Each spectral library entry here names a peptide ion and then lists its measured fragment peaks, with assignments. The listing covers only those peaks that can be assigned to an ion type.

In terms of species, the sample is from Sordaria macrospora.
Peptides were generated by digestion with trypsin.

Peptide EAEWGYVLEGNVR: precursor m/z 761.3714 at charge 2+
136.076 7 immonium Y
159.092 23 immonium W
173.092 9 a2
175.119 5 y1
183.076 13 b2-H2O
201.087 11 b2
221.092 2 int GY
244.108 3 int WG
288.134 3 int EW-CO
298.119 5 int EW-H2O
312.118 7 b3-H2O
316.130 4 int EW
320.160 2 int GYV
330.129 14 b3
373.150 3 int EWG
407.172 5 int WGY
444.189 2 int AEWG
445.252 24 y4
498.200 5 b4-H2O
516.209 2 b4
555.218 12 b5-H2O
573.230 5 b5
574.293 23 y5
670.351 2 y6-NH3
687.379 51 y6
718.279 3 b6-H2O
736.291 3 b6
786.447 52 y7
949.512 33 y8
1006.533 100 y9
1192.613 37 y10
Certainty: 0.99

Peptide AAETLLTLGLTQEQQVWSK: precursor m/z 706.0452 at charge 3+
147.113 16 y1
159.092 14 immonium W
187.144 21 int TL-CO
197.130 12 int TL-H2O
215.139 35 int TL
230.114 18 int TQ
234.144 59 y2
272.159 14 int TLG
302.135 8 int AET
355.162 23 b4-H2O
373.172 15 b4
420.224 100 y3
468.242 32 b5-H2O
519.293 34 y4
581.335 8 b6-H2O
647.347 27 y5
682.368 9 y18+++
758.383 23 y6-NH3
775.410 30 y6
852.478 20 b9-H2O
904.452 80 y7
1032.508 43 y8
1133.560 50 y9
Certainty: 0.99

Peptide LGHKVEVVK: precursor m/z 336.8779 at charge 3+
72.081 27 immonium V
84.081 42 immonium K-NH3
86.097 100 immonium L/I
110.071 20 immonium H
129.103 31 y1-H2O
130.086 16 y1-NH3
147.113 33 y1
167.093 7 int GH-CO
195.088 37 int GH
246.181 15 y2
345.250 9 y3
448.269 9 y8++
474.287 5 y4
573.358 11 y5
701.452 21 y6
Certainty: 0.99

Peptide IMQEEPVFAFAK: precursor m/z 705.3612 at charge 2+
102.055 7 immonium E
104.053 15 immonium M
120.080 9 immonium F
147.113 9 y1
169.133 57 int PV-CO
197.128 7 int PV
217.136 71 a2
218.151 11 y2
240.097 5 int QE-H2O
245.131 20 b2
258.108 14 int QE
260.106 22 int MQ
344.195 5 int PVF
365.218 18 y3
369.140 7 int QEE-H2O
373.189 13 b3
387.152 10 int QEE
389.148 9 int MQE
390.223 7 y7++
415.232 14 int PVFA
436.255 20 y4
502.232 5 b4
518.192 6 int MQEE
562.299 8 int PVFAF
574.292 12 y10-H2O++
583.326 32 y5
633.336 8 int PVFAFA
682.394 6 y6
779.444 100 y7
890.475 12 y8-H2O
908.488 29 y8
1037.531 51 y9
1147.578 8 y10-H2O
1148.558 30 y10-NH3
1165.580 27 y10
Certainty: 0.99

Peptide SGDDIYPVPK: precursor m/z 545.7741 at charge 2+
84.081 6 immonium K-NH3
86.097 22 immonium L/I
117.066 15 a2
129.102 11 y1-H2O
130.086 4 y1-NH3
136.075 6 immonium Y
145.060 37 b2
147.113 9 y1
169.133 5 int PV-CO
173.055 3 int GD
197.128 4 int PV
201.123 6 int DI-CO
226.155 14 y2-H2O
229.118 3 int DI
231.061 5 int DD
244.165 100 y2
260.088 24 b3
261.123 6 int YP
277.154 4 int IY
288.082 7 int GDD
343.233 5 y3
344.144 6 int DDI
357.102 8 b4-H2O
360.192 8 int YPV
374.206 3 int IYP
375.114 32 b4
440.287 38 y4
460.203 14 a5
470.185 5 b5-H2O
488.202 4 b5
603.349 49 y5
716.434 15 y6
831.460 18 y7
946.482 10 y8
1003.500 4 y9
Certainty: 0.99